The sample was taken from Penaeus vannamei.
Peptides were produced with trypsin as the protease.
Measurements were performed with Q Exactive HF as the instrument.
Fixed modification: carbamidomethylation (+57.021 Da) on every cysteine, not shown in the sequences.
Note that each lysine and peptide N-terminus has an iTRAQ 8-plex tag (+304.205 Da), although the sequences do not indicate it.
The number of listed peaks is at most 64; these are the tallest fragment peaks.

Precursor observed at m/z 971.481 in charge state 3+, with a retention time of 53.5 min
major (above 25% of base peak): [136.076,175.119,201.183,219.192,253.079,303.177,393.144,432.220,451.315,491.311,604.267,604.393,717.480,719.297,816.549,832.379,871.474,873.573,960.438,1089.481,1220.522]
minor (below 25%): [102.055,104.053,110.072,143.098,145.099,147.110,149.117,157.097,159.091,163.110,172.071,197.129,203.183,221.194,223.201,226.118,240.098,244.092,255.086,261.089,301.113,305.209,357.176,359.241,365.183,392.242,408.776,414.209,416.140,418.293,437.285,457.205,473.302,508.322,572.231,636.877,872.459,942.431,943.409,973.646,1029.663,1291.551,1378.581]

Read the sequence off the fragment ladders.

Since the precursor at m/z 971.481 has charge 3+, its neutral mass is 2911.421 Da.

y series (read from the C-terminus; start 19.018, water plus a proton):
y1 175.119: +156.101 = R
y2 303.177: +128.058 = Q
y3 432.220: +129.043 = E
y5 604.267: +172.047 = a gap consistent with D + G
y6 719.297: +115.030 = D
y7 832.379: +113.082 = L/I
y8 960.438: +128.059 = Q
y9 1089.481: +129.043 = E
y10 1220.522: +131.041 = M
y11 1291.551: +71.029 = A
y12 1378.581: +87.030 = S
Interval from the last y ion to the full peptide (MH+): 1533.85 = a gap, not read here

Reading the b ions from the N-terminus, with a proton (1.007) as the start:
b1 392.242: +391.235 = S with the terminal +304.21
b2 491.311: +99.069 = V
b3 604.393: +113.082 = L/I
b4 717.480: +113.087 = L/I
b5 816.549: +99.069 = V
b6 873.573: +57.024 = G
b 1029.663: +156.090 = a gap consistent with R, or G + V

The complement of y 1378.581 lies 505.19 from b 1029.663: a gap, not read here

The steps fix SVLLVG[gap 156.090][gap 505.19]SAMEQLD[gap 172.047]EQR, where a mass stands for residues that they leave open. L = Leu or Ile.

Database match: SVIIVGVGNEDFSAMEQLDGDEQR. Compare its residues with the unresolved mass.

VG weighs 156.090, for the gap of 156.090.
NEDF weighs 505.181, for the gap of 505.19.
GD weighs 172.048, for the gap of 172.047.
Its calculated mass is 2911.418 Da, and the precursor gives 2911.421.

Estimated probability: 99%
Peak identities:
- immonium E, 102.06
- immonium M, 104.05
- int. VG, 157.10
- int. GN, 172.07
- y1+, 175.12
- int. NE, 244.09
- int. ME, 261.09
- int. GNE, 301.11
- y2+, 303.18
- int. QLD, 357.18
- b1+, 392.24
- y3-H2O+, 414.21
- int. GNED, 416.14
- y3+, 432.22
- b2-H2O+, 473.30
- b2+, 491.31
- y5+, 604.27
- b3+, 604.39
- b4+, 717.48
- y6+, 719.30
- b5+, 816.55
- y7+, 832.38
- b6+, 873.57
- y8-H2O+, 942.43
- y8-NH3+, 943.41
- y8+, 960.44
- b8+, 1029.66
- y9+, 1089.48
- y10+, 1220.52
- y11+, 1291.55
- y12+, 1378.58